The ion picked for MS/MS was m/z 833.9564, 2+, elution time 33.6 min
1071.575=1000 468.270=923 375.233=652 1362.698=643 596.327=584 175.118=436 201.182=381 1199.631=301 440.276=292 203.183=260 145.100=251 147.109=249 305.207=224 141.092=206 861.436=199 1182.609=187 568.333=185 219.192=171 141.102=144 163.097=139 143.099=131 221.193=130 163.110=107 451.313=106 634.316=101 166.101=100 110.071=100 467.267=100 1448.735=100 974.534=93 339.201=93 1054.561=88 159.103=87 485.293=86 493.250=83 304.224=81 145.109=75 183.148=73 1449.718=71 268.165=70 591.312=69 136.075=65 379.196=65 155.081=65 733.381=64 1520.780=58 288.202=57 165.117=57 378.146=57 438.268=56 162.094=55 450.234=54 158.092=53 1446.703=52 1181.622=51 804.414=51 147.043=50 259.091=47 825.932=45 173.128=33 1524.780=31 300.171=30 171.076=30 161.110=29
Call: (itraq8)-YQPIGAVSGDSIR - 99%
PTMs: an iTRAQ 8-plex tag on the N-terminus
Chemical formula: C66[13C]7H119N20[15N]O23
Monoisotopic mass: 1665.8993 Da
Error: -0.6 ppm
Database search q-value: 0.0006
Residues whose order the peaks leave open: S8-D10
Identified fragments: 136.075 (immonium Y); 158.092 (y1-NH3); 175.118 (y1); 268.165 (internal PIG); 288.202 (y2); 339.201 (internal QPI); 375.233 (y3); 438.268 (internal PIGAV); 440.276 (a1); 468.270 (b1); 568.333 (a2); 591.312 (y12-H2O++); 596.327 (b2); 634.316 (y6); 733.381 (y7); 804.414 (y8); 861.436 (y9); 974.534 (y10); 1054.561 (y11-NH3); 1071.575 (y11); 1181.622 (y12-H2O); 1182.609 (y12-NH3); 1199.631 (y12)

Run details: Organism(s): Trichinella pseudospiralis. Sample conditions: material: excretory-secretory products of muscle larvae; time: muscle larva stage; isolates mixed: USA, Australia, Russia (2 channels each). Protein cleavage by trypsin. The peptides were measured on Q Exactive.